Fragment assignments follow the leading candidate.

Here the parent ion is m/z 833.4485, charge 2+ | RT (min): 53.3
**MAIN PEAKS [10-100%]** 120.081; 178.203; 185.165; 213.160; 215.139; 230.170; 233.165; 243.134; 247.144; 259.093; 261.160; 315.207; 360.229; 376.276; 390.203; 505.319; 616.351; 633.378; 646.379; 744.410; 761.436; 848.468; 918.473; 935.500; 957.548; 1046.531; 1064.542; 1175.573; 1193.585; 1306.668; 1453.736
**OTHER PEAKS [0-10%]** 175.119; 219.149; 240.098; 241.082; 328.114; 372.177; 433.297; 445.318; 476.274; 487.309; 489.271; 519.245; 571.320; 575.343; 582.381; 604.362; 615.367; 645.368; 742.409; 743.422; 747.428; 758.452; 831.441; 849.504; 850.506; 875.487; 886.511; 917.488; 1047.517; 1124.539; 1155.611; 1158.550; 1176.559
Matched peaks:
y1 +K[+229.1629]: 376.276
y2 +E: 505.319
y3 +Q: 633.378
y4 +Q: 761.436
y5 +S: 848.468
y6 +S: 935.500
y7 +E: 1064.542
y8 +E: 1193.585
y9 +L: 1306.668
y10 +F: 1453.736
b2 +IV: 213.160
b3 +F: 360.229
y2-H2O: 487.309
y3-H2O: 615.367
y3-NH3: 616.351
y4-H2O: 743.422
y4-NH3: 744.410
y5-NH3: 831.441
y6-H2O: 917.488
y6-NH3: 918.473
y7-H2O: 1046.531
y7-NH3: 1047.517
y8-H2O: 1175.573
y8-NH3: 1176.559
a2: 185.165
internal LE-CO: 215.139
internal VF-CO: 219.149
internal FL-CO: 233.165
internal EE-H2O: 241.082
internal LE: 243.134
internal VF: 247.144
internal EE: 259.093
internal FL: 261.160
internal LEE: 372.177
internal FLE: 390.203
internal VFLE: 489.271
internal FLEE: 519.245
imm F: 120.081
tag ion: 230.170
Peptide call: IVFLEESSQQEK[+229.1629]
ID confidence: 0.99
PTMs: a TMT 6/10/11-plex tag on K12; Chemical formula: C71[13C]4H121N16[15N]O25; Monoisotopic mass: 1664.8824 Da; Precursor mass error: +0.0 ppm; Matched intensity: 87%; Backbone bonds with an ion: 10 of 11; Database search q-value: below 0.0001; Residues the ladder does not order: I1-V2

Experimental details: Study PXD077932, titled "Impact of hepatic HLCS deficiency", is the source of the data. The material is from Mus musculus. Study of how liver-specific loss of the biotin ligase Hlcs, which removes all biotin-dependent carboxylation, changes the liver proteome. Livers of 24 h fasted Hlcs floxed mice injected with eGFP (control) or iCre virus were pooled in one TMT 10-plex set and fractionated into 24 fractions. Recorded for this sample: run type: fraction series; material: liver; genotype: Hlcs floxed; time: 24 h fasted; tmt mix: eGFP-injected control and iCre-injected Hlcs liver knockout; fraction: 17. enzyme=trypsin. Acquisition details: instrument Orbitrap Fusion Lumos, fragmentation HCD.